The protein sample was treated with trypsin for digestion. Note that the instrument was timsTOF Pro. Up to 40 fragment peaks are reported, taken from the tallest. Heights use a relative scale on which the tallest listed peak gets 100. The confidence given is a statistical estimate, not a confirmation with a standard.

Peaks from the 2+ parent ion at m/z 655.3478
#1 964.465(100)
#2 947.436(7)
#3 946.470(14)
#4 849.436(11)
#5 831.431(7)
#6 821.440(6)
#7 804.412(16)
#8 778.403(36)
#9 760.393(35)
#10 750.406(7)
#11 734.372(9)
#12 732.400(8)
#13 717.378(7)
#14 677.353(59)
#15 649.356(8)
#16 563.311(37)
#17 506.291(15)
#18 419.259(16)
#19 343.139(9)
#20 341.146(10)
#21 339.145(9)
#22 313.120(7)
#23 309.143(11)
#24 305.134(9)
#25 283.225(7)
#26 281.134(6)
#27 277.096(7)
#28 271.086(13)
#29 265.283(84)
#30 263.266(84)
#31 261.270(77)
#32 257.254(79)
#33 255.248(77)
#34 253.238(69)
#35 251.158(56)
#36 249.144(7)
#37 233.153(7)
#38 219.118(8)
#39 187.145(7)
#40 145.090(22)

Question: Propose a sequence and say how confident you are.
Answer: (tmtpro)-NSGNTADITI (very high)

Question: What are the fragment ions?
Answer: 233.15 (y2), 419.26 (b1), 506.29 (b2), 563.31 (b3), 649.36 (a4), 677.35 (b4), 750.41 (a5), 760.39 (b5-H2O), 778.40 (b5), 804.41 (y8), 821.44 (a6), 831.43 (b6-H2O), 849.44 (b6), 947.44 (b7-NH3), 964.47 (b7)